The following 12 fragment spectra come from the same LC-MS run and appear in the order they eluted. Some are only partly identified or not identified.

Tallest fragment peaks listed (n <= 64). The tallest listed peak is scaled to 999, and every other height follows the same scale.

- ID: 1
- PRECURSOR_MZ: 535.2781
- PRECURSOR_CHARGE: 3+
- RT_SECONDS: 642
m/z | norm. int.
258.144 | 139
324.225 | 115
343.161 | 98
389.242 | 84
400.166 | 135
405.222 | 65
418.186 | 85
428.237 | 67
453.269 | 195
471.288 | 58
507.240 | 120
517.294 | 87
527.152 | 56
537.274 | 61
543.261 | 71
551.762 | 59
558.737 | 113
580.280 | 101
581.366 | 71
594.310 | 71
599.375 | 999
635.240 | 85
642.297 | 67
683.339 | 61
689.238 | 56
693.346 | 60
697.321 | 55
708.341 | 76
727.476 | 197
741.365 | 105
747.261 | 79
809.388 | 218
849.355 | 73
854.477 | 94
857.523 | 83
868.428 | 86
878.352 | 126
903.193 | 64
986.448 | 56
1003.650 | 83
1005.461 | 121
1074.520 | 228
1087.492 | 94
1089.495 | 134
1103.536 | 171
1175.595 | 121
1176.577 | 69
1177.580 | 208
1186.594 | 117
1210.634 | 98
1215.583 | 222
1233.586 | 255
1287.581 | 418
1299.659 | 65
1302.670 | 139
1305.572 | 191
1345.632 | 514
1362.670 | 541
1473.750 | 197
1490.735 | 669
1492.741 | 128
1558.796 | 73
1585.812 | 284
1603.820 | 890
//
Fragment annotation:
ion	m/z
y3 +LEK	389.242
y5 +PL	599.375
y6 +K	727.476
y9 +C[+57.0215]C[+57.0215]E	1176.577
b7	1005.461
b8++ +P	551.762
b9 +L	1215.583
y2-H2O	258.144
y5-H2O	581.366
y9-NH3++	580.280
y11-H2O++	708.341
prec	1603.820
Possible identities: {"[+57.0215]-LKEC[+57.0215]C[+57.0215]EKPLLEK": "30%", "LK[+57.0215]EC[+57.0215]C[+57.0215]EKPLLEK": "25%", "LKE[+57.0215]C[+57.0215]C[+57.0215]EKPLLEK": "10%", "LKEC[+57.0215]C[+57.0215]E[+57.0215]KPLLEK": "5%"}
Precursor neutral mass: 1602.812 Da

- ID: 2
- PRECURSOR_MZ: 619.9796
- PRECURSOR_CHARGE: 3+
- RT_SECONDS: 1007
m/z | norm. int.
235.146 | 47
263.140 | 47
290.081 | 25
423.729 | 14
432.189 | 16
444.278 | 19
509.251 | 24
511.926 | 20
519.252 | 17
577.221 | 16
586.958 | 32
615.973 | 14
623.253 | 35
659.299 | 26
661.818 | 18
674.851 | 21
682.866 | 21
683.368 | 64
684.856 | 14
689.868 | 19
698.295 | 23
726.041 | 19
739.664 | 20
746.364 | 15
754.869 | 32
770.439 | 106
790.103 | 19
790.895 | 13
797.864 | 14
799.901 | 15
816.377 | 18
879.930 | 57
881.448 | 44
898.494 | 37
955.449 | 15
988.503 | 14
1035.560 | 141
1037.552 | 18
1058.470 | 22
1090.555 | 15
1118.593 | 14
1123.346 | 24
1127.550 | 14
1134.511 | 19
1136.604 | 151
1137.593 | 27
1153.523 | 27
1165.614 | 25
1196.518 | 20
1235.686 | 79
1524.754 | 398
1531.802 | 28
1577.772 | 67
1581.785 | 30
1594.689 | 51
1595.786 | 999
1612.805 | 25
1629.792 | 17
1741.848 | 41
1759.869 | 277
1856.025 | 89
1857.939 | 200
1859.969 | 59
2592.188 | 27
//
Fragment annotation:
ion	m/z
y4	444.278
y8	770.439
y9 +Q	898.494
y10 +H	1035.560
y11 +T	1136.604
y12 +V	1235.686
y13++ +E	682.866
y14 +C[+57.0215]	1524.754
y15 +A	1595.786
y16++ +Y	879.930
y16+++	586.958
b2 +VY	263.140
b5 +AC[+57.0215]E	623.253
y11-H2O	1118.593
y15-H2O	1577.772
y16-NH3	1741.848
a2	235.146
C[+57.0215]E internal	290.081
Possible identities: {"VYAC[+57.0215]EVTHQGLS[-18.0106]SPVTK": "40%", "VYAC[+57.0215]EVTHQGLSS[-18.0106]PVTK": "40%"}
Precursor neutral mass: 1856.917 Da

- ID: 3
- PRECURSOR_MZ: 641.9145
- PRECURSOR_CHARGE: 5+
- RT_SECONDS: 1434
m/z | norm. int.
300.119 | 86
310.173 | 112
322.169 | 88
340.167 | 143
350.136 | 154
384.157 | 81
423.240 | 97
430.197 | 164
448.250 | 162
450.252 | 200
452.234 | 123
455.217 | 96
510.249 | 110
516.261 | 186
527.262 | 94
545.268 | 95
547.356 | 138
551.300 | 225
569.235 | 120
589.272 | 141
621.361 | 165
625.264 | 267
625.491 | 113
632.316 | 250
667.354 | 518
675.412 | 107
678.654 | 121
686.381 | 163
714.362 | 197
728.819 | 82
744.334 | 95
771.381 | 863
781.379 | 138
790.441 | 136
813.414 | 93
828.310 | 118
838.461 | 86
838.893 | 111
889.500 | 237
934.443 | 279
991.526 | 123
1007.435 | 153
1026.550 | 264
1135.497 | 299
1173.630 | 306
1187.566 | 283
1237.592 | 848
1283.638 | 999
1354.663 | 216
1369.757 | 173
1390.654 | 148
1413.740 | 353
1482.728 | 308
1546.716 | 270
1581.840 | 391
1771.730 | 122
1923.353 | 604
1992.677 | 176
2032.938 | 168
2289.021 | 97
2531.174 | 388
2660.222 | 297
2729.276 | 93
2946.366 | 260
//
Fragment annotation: none made
Possible identities: unassigned
Precursor neutral mass: 3204.536 Da

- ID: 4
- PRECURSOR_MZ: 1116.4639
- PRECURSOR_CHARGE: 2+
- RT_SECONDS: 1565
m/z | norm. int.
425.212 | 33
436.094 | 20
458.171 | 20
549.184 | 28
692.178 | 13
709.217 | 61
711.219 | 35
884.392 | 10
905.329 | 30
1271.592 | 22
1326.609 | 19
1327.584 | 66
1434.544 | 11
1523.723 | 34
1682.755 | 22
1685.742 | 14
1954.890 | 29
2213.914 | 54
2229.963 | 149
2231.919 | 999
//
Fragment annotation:
ion	m/z
y3 +SYR	425.212
y7	884.392
y12	1327.584
y14 +PV	1523.723
b3 +C[+57.0215]DC[+57.0215]	436.094
b4 +I	549.184
b5 +C[+57.0215]	709.217
b7 +PV	905.329
prec	2231.919
Possible identities: {"C[+57.0215]DC[+57.0215]IC[+57.0215]PVGSQ[+0.9840]GLAC[+57.0215]EVSYR": "70%", "C[+57.0215]DC[+57.0215]IC[+57.0215]PVGSQGLAC[+57.0215]EVSYR via the M+1 peak": "15%"}
Species: Homo sapiens | Precursor neutral mass: 2230.913 Da

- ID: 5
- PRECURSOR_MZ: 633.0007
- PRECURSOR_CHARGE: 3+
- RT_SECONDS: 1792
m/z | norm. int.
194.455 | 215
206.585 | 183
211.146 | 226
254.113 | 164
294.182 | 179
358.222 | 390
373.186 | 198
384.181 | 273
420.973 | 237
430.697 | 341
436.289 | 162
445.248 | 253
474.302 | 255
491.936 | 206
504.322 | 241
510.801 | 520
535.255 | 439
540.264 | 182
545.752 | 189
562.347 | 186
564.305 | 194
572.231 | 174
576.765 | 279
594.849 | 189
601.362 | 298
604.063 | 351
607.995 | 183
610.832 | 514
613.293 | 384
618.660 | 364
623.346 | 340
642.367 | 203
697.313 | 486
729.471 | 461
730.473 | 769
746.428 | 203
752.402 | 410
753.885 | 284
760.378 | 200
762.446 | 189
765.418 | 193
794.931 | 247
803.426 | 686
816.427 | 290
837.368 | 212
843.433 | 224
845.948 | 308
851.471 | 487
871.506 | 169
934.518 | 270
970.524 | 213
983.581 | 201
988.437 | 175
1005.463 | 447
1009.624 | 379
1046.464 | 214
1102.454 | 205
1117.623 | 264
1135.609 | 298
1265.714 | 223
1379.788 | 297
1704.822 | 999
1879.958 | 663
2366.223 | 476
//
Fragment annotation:
ion	m/z
y2 +FK	294.182
y4 +PI	504.322
y6 +PK	729.471
y9++ +AGY	510.801
y10 +D	1135.609
y13++ +DIK	746.428
y14++ +N	803.426
b9	1005.463
y10-H2O	1117.623
y11-H2O++	623.346
y14-NH3++	794.931
b6-NH3++	373.186
b7-NH3++	430.697
b9-NH3	988.437
Possible identities: {"[+43.0058]-FTNDIKDAGYPKPIFK": "55%"}
Precursor neutral mass: 1895.980 Da

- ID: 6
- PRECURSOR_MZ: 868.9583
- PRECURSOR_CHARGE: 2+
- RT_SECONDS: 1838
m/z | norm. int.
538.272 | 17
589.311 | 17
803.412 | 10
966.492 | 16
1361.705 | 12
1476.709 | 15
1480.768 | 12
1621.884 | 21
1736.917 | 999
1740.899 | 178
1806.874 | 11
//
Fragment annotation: none made
Possible identities: not identified
Precursor neutral mass: 1735.902 Da

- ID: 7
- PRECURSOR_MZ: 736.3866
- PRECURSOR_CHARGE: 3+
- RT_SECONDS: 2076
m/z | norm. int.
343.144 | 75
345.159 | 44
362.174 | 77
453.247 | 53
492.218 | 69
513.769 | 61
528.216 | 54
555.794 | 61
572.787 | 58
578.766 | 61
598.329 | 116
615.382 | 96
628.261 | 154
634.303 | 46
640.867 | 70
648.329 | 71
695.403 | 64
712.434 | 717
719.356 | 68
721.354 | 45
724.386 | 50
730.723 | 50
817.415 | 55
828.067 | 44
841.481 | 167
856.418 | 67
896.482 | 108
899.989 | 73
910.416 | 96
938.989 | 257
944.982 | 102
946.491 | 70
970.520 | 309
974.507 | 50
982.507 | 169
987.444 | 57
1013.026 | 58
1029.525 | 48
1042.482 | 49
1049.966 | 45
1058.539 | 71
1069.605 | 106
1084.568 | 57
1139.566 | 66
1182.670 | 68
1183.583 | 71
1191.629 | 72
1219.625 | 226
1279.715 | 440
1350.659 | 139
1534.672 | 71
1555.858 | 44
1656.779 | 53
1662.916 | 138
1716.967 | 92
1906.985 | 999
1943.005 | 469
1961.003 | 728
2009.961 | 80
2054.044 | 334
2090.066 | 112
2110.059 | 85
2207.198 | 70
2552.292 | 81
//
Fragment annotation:
ion	m/z
y5	615.382
y6 +P	712.434
y7 +E	841.481
y8 +E	970.520
y9 +V	1069.605
y10 +L	1182.670
y11 +P	1279.715
y13 +FK[+162.0528]	1716.967
y15 +DE	1961.003
b3 +VFD	362.174
y6-NH3	695.403
y15-H2O	1943.005
y16-H2O	2090.066
b6-H2O	910.416
b9-H2O	1219.625
prec-NH3+++	730.723
PQNL internal	453.247
Possible identities: {"VFDEFK[+162.0528]PLVEEPQNLIK": "90%"}
Species: Homo sapiens | Precursor neutral mass: 2206.138 Da | Order not fixed by the main ion series: V1-F2, F5-K6, Q13-K17

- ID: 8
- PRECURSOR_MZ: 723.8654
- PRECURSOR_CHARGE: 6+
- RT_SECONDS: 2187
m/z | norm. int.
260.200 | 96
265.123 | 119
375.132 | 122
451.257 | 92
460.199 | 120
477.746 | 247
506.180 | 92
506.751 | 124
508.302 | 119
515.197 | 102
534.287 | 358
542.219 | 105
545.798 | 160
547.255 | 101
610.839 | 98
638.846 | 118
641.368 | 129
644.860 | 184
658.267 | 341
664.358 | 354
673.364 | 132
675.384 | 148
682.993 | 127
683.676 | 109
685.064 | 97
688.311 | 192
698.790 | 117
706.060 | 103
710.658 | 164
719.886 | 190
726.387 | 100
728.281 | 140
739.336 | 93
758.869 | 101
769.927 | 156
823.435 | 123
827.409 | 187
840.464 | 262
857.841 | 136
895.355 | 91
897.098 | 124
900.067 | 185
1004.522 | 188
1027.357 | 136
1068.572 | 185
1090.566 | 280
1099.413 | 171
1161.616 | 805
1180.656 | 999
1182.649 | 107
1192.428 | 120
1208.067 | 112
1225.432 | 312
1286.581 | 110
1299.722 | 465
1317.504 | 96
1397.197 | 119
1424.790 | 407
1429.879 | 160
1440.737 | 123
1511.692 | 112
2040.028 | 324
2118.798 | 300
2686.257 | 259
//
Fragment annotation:
ion	m/z
y8	840.464
y10 +SY	1090.566
y11 +A	1161.616
y13++ +AI	673.364
y16++ +TAQ	823.435
b9++	534.287
b10 +L	1180.656
b11++ +F	664.358
b12 +P	1424.790
b24++	1397.197
y4-H2O	508.302
Possible identities: {"LLHYRPSAELFPIIVSQDC[+57.0215]GHEETAQAIASYGSAVTHIR via the M+1 peak": "50%", "LLHYRPSAELFPIIVSQDC[+57.0215]GHEETAQ[+0.9840]AIASYGSAVTHIR": "25%", "LLHYRPSAELFPIIVSQ[+0.9840]DC[+57.0215]GHEETAQAIASYGSAVTHIR": "10%"}
Species: Homo sapiens | Precursor neutral mass: 4337.149 Da (M+1 peak)

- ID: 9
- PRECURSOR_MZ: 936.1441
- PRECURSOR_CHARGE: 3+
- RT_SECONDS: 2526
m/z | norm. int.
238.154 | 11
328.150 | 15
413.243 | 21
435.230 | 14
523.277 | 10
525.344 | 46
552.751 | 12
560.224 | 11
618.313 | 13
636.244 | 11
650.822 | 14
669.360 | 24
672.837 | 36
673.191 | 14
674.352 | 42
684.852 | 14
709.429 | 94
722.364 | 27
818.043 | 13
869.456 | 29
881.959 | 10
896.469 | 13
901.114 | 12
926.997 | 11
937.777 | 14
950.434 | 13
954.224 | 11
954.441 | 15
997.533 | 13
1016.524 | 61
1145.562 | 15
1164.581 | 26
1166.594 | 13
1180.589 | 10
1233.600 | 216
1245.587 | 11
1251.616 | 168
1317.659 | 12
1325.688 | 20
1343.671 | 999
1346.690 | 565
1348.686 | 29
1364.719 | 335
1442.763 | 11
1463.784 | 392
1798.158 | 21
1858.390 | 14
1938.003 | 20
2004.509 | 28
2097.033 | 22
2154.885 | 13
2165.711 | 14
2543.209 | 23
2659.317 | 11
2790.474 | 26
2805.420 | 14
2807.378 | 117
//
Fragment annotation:
ion	m/z
y5	525.344
y7 +PS	709.429
y8 +C[+57.0215]	869.456
y8++	435.230
y9 +F	1016.524
y10 +E	1145.562
y12 +PT	1343.671
y13 +V	1442.763
y17++	926.997
b3 +[+57.0215]-LLE	413.243
b7	954.441
b9 +PL	1164.581
b10 +S	1251.616
b11 +L	1364.719
b12 +V	1463.784
b16	1938.003
b10-H2O	1233.600
b11-H2O	1346.690
PTE internal	328.150
Possible identities: {"[+57.0215]-LLEPHC[+57.0215]FPLSLVPTEFC[+57.0215]PSPPALK": "25%", "LLE[+57.0215]PHC[+57.0215]FPLSLVPTEFC[+57.0215]PSPPALK": "10%"}
Precursor neutral mass: 2805.410 Da

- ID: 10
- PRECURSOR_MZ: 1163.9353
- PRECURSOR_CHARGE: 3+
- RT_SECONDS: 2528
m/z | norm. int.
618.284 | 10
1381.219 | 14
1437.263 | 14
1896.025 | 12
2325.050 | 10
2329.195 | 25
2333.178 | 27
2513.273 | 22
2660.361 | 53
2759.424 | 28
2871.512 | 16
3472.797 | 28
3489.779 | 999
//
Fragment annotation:
ion	m/z
y17	1896.025
y23	2513.273
y24 +F	2660.361
y25 +V	2759.424
b5	618.284
b20	2333.178
prec	3489.779
Possible identities: {"DQFNLIVFSTEATQWRPSLVPASAENVN[+0.9840]KAR": "20%", "DQFNLIVFSTEATQWRPSLVPASAEN[+0.9840]VNKAR": "20%"}
Precursor neutral mass: 3488.784 Da

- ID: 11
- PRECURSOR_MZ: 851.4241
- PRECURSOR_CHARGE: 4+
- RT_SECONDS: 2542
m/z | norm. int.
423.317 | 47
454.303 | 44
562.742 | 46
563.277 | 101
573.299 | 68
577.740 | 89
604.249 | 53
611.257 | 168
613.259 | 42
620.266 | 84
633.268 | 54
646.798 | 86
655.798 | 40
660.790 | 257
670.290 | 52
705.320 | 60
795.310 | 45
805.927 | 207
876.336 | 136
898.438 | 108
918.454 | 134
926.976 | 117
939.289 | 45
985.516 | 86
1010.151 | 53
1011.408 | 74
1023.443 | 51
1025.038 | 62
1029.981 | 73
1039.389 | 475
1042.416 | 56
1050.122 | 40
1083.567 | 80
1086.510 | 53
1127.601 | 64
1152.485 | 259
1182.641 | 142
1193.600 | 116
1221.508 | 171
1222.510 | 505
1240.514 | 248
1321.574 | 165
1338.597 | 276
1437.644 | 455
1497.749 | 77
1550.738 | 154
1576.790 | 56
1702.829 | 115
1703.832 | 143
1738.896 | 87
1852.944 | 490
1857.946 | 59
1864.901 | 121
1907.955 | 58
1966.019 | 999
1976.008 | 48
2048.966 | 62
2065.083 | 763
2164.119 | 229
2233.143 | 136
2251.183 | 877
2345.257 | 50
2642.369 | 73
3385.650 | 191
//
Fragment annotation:
ion	m/z
y5	573.299
y9++	563.277
y12 +C[+57.0215]VL	1497.749
y13++ +L	805.927
y14 +Q	1738.896
y15 +N	1852.944
y15++	926.976
y16 +L	1966.019
y17 +V	2065.083
y18 +V	2164.119
y19 +S	2251.183
y20++ +L	1182.641
y22 +DY	2642.369
b7	876.336
b8 +Y	1039.389
b9 +L	1152.485
b10++ +S	620.266
b11 +V	1338.597
b12 +V	1437.644
b13 +L	1550.738
y15-NH3++	918.454
y19-H2O	2233.143
b10-H2O	1221.508
b10-NH3	1222.510
b10-H2O++	611.257
b11-NH3	1321.574
b11-H2O++	660.790
a8	1011.408
Possible identities: {"RM[+15.9949]PC[+57.0215]AEDYLSVVLNQLC[+57.0215]VLH[+57.0215]EKTPVSDR": "15%", "RM[+15.9949]PC[+57.0215]AEDYLSVVLNQLC[+57.0215]VLHEK[+57.0215]TPVSDR": "10%", "RM[+15.9949]PC[+57.0215]AEDYLSVVLNQLC[+57.0215]VLHE[+57.0215]KTPVSDR": "5%"}
Precursor neutral mass: 3401.667 Da

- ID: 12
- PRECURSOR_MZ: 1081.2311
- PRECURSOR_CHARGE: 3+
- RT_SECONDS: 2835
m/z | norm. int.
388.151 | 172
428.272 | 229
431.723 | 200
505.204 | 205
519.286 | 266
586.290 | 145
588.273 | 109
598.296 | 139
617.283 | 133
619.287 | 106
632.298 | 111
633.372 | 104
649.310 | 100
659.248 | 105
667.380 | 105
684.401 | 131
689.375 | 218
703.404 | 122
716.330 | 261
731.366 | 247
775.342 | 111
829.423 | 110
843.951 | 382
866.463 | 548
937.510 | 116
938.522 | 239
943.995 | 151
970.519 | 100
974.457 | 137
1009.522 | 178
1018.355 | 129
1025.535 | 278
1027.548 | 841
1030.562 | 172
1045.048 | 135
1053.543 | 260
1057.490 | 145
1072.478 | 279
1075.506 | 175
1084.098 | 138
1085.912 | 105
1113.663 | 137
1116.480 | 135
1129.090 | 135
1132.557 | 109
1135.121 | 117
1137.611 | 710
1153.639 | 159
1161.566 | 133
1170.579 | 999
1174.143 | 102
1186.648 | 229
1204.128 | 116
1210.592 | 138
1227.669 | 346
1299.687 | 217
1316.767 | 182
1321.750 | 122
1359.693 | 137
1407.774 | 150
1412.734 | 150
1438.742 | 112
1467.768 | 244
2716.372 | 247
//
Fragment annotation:
ion	m/z
y5	519.286
y7 +AL	703.404
y8 +Y	866.463
y9 +A	937.510
y11 +IS	1137.611
y13 +LA	1321.750
y20++	1027.548
y21++ +L	1084.098
b4	505.204
b6 +LL	731.366
b8 +EN	974.457
b9 +T	1075.506
y19-NH3++	970.519
b9-H2O	1057.490
b10-H2O	1170.579
Possible identities: {"[+57.0215]-ADNFLLENTLPAQSTFTLAISAYALSLGDK": "35%"}
Precursor neutral mass: 3240.671 Da

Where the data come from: Source organism: Homo sapiens. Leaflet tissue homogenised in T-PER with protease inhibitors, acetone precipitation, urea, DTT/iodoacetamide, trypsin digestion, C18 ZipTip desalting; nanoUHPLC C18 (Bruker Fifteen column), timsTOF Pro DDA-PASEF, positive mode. Peptides were generated by digestion with trypsin.